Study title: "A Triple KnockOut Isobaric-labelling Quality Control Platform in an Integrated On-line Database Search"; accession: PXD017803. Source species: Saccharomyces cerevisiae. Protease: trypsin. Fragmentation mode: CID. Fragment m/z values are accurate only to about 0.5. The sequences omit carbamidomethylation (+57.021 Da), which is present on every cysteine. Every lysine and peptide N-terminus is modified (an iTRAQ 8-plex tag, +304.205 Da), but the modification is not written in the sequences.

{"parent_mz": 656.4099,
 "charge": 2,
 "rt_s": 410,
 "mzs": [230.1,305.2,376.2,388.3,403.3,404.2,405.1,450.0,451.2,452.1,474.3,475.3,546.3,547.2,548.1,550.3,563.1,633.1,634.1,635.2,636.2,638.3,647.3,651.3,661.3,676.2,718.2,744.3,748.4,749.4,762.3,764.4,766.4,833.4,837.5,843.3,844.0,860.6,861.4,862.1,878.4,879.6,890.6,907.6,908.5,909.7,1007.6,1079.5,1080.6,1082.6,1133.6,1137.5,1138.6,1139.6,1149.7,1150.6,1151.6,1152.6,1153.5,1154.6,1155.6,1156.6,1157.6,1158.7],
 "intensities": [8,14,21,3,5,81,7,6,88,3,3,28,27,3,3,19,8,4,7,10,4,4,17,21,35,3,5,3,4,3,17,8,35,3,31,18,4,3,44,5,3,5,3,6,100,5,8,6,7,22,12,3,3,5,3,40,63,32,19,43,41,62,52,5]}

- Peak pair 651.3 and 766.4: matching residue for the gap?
  Difference 115.1, in line with aspartate (D) (residue mass 115.0).

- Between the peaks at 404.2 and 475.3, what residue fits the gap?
  The distance between the peaks is 71.1, which fits the residue mass of alanine (A), 71.0.

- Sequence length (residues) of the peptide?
  7 residues.

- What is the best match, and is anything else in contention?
  VAADTVK (0.99)

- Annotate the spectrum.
  376.2 [a1], 404.2 [b1], 405.1 [b1 isotope], 451.2 [y1], 452.1 [y1 isotope], 475.3 [b2], 546.3 [b3], 547.2 [b3 isotope], 550.3 [y2], 647.3 [p-H2O++], 651.3 [y3], 661.3 [b4], 744.3 [b5-H2O], 748.4 [y4-H2O], 762.3 [b5], 766.4 [y4], 833.4 [a6], 837.5 [y5], 843.3 [b6-H2O], 861.4 [b6], 908.5 [y6]

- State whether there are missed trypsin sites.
  None present.

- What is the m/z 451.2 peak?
  The ion y1 accounts for m/z 451.2: the last residue (K), charge 1+.